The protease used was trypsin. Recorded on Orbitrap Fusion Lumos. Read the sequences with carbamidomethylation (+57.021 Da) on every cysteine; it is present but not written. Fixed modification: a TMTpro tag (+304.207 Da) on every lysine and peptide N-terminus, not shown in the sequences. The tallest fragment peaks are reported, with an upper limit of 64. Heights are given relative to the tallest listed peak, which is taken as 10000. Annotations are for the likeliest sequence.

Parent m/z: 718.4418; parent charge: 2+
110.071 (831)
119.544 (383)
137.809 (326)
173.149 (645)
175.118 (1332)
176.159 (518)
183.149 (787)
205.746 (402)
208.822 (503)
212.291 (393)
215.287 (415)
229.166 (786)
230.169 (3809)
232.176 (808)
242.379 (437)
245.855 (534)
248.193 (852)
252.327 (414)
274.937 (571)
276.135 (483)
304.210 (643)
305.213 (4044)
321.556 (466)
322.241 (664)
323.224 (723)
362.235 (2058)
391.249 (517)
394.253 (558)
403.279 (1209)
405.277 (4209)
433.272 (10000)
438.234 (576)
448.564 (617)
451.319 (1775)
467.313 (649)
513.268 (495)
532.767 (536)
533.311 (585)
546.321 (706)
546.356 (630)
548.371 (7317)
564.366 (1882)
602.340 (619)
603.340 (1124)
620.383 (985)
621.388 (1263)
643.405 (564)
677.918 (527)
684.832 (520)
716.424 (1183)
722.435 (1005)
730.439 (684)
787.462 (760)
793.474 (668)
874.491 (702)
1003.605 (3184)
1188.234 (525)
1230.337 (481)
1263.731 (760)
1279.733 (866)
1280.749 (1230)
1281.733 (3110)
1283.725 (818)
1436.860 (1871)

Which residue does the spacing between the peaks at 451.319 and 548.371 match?
The spacing comes out at 97.052. That corresponds to proline (P), residue mass 97.053.

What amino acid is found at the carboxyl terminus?
Lysine [K].

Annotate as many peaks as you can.
cleaved tag 305.21
a1 405.28
b1 433.27
y1 451.32
y2 548.37
b3 643.41
b4 730.44
b5 787.46
y5 793.47
y7 1003.61

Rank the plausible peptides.
QPLSGTPK [98%]

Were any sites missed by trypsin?
Zero.